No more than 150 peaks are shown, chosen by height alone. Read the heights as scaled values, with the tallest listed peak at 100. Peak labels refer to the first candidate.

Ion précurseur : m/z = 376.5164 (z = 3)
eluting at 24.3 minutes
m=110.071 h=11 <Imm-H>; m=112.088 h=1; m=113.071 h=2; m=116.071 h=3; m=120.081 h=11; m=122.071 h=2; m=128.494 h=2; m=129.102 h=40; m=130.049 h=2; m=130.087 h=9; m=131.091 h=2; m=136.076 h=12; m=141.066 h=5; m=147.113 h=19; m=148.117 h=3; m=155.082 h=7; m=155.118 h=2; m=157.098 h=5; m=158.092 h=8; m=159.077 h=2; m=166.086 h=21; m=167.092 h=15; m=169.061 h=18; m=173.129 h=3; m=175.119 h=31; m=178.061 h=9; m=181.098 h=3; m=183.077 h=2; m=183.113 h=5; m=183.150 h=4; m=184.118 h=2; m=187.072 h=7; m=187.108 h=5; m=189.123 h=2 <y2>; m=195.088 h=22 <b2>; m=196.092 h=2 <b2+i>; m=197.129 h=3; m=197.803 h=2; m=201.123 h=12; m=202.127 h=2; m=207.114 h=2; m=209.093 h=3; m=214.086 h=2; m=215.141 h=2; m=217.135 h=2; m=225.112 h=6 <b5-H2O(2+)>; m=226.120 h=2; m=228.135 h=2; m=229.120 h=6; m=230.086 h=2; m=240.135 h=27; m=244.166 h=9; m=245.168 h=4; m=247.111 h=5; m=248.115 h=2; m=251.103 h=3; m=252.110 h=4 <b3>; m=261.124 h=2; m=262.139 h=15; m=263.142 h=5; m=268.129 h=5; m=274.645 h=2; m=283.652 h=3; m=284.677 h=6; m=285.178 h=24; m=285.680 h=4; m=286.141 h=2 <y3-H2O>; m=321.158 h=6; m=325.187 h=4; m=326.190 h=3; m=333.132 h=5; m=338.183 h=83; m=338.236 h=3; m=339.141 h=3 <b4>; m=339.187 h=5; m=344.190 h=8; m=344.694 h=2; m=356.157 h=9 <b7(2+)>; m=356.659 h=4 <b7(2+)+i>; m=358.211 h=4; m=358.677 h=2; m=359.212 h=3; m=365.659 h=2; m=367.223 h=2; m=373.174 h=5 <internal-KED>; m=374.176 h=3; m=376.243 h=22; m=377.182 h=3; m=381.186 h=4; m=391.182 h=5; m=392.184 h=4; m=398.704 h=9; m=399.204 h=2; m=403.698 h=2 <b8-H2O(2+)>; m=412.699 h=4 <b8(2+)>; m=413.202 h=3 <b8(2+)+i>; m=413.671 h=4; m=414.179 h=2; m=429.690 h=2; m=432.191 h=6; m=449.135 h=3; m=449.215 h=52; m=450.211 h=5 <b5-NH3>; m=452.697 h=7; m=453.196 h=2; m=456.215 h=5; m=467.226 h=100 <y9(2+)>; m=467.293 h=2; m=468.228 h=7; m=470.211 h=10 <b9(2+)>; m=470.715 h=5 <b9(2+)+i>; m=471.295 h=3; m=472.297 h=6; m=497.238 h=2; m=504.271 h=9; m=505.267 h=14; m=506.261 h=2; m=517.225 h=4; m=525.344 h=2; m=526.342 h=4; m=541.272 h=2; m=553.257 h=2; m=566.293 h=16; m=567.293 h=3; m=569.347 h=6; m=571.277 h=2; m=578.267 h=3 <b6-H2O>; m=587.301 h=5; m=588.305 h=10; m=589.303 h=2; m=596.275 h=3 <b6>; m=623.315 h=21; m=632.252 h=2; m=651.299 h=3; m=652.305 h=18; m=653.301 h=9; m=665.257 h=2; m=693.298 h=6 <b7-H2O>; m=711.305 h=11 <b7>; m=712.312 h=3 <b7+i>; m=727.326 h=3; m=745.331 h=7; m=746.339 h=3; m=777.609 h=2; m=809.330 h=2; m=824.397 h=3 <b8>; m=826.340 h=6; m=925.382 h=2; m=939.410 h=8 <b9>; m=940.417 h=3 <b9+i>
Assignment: GHGSKEDIDVA (0.99)
Modifications: none
Explained intensity: 22%
Protein: Hydroxyacyl-coenzyme A dehydrogenase, mitochondrial (hadh, Q6DI22)
Residues: 232-242
Protein's organism: Danio rerio
Precursor neutral mass: 1126.527 Da

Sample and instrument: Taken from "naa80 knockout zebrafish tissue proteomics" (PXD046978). The sample analysed here came from Danio rerio. Conditions of this sample: material: gut; genotype: wild type. Proteolysis was carried out with trypsin. MS instrument: Orbitrap Exploris 480 | fragmentation: HCD.